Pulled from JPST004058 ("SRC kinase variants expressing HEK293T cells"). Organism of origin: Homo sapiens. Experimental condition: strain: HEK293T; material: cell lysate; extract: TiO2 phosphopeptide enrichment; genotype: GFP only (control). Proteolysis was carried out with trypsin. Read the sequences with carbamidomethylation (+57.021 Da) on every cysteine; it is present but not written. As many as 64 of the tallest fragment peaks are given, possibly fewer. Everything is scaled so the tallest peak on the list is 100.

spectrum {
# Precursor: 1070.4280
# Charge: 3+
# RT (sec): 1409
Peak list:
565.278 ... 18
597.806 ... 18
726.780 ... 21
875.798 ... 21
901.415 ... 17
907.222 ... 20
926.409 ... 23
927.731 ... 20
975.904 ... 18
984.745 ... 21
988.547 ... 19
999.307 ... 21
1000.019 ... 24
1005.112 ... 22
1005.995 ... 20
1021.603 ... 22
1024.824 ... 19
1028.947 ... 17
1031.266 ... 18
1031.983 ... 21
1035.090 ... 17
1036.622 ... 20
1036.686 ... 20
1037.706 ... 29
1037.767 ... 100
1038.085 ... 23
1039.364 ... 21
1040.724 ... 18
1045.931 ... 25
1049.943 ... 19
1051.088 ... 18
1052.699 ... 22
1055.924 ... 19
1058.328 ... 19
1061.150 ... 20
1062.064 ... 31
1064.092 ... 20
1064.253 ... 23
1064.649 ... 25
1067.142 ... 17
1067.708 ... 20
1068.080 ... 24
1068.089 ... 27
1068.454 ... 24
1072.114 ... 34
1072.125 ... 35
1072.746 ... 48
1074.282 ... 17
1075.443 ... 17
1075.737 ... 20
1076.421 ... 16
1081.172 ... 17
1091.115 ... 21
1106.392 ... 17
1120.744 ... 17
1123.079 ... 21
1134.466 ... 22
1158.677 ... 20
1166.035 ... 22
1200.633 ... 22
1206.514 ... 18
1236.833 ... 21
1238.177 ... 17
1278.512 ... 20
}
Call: MQNTDDEERPQLS[Phospho]DDERQQLS[Phospho]EEEK (very low); else MQNT[Phospho]DDEERPQLS[Phospho]DDERQQLSEEEK (very low); else MQNT[Phospho]DDEERPQLSDDERQQLS[Phospho]EEEK (very low)
The fragments leave the site open.
Ions assigned for the first candidate:
- y(16)++, 1045.931
- b(18)++, 1134.466
- parent-H3PO4+++, 1037.767